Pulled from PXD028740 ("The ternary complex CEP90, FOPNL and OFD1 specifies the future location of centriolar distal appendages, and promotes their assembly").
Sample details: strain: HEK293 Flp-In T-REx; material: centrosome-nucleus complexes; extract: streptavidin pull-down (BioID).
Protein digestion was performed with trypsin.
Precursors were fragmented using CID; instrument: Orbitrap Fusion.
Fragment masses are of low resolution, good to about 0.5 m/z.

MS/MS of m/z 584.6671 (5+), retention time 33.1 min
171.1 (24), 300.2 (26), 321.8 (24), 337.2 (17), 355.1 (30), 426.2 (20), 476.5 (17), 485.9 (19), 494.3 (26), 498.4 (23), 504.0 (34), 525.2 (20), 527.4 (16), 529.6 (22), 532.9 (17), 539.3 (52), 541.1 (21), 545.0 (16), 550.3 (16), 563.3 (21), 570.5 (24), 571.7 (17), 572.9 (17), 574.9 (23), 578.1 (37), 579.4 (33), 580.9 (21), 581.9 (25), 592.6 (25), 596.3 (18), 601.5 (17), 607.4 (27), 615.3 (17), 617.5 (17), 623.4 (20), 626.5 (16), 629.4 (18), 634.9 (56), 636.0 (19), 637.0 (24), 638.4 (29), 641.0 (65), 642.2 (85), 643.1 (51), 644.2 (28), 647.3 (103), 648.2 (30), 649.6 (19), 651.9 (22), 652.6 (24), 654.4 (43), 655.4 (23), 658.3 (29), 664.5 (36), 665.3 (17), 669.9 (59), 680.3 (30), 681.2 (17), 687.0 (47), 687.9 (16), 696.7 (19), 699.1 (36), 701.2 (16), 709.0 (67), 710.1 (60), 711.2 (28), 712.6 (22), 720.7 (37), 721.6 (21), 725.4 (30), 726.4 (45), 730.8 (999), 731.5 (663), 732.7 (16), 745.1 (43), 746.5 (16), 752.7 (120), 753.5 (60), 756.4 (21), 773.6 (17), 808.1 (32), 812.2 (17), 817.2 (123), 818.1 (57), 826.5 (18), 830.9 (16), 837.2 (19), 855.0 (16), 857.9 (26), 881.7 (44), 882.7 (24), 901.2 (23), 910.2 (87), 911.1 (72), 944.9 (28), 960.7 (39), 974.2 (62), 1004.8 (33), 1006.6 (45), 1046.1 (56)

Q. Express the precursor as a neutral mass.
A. 2918.299 Da. Working: subtract the proton mass 1.00728 from the m/z, then multiply by 5.

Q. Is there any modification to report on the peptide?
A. Yes. To report: oxidation on M26.

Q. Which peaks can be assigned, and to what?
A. 642.2 is y5; 1006.6 is y9; 817.2 is y15++; 910.2 is y17++; 171.1 is b2; 300.2 is b3; 525.2 is b6; 654.4 is b7; 725.4 is b8; 752.7 is y14++ or b16++; 655.4 is b7 M+1

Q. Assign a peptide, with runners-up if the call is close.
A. {"VAEPGAEATSSTGEESGSEHPPAVPM[+15.9949]HNK": 0.99}

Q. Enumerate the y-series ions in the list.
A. y5, y9, y15 and y17.

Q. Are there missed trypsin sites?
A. None present.